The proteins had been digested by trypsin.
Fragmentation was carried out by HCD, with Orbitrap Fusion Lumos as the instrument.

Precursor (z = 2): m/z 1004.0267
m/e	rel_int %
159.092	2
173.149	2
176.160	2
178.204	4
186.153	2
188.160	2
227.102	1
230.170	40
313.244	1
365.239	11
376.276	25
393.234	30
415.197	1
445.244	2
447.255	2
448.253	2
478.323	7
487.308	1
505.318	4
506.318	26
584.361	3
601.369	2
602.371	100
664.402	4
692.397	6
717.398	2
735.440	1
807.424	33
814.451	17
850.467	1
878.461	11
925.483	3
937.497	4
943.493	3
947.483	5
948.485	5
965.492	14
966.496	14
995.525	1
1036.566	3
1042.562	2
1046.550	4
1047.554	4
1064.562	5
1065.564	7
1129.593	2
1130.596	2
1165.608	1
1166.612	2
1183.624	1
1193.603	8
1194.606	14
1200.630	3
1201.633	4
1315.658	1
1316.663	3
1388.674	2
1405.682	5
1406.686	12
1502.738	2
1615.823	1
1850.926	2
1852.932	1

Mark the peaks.
376.28: y(1)
505.32: y(2)
602.37: y(3)
717.40: y(4)
814.45: y(5)
943.49: y(6)
1042.56: y(7)
1129.59: y(8)
1200.63: y(9)
1315.66: y(10)
393.23: b(1)
506.32: b(2)
692.40: b(3)
807.42: b(4)
878.46: b(5)
965.49: b(6)
1064.56: b(7)
1193.60: b(8)
1405.68: b(10)
1502.74: b(11)
487.31: y(2)-18
584.36: y(3)-18
925.48: y(6)-18
947.48: b(6)-18
1046.55: b(7)-18
365.24: a(1)
478.32: a(2)
664.40: a(3)
850.47: a(5)
937.50: a(6)
1036.57: a(7)
1165.61: a(8)
227.10: internal-EP
415.20: internal-LWD
159.09: immonium W
230.17: whole tag
948.49: b(6)-18 isotope
966.50: b(6) isotope
1047.55: b(7)-18 isotope
1130.60: y(8) isotope
1201.63: y(9) isotope

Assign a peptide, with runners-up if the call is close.
(+229.16)-YLWDASVEPDPEK(+229.16)
ID confidence: confident

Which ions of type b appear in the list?
b1, b2, b3, b4, b5, b6, b7, b8, b10 and b11.

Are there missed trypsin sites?
No missed sites.

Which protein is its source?
NADH dehydrogenase [ubiquinone] 1 beta subcomplex subunit 7 (Ndufb7, Q9CR61), residues 9 to 21.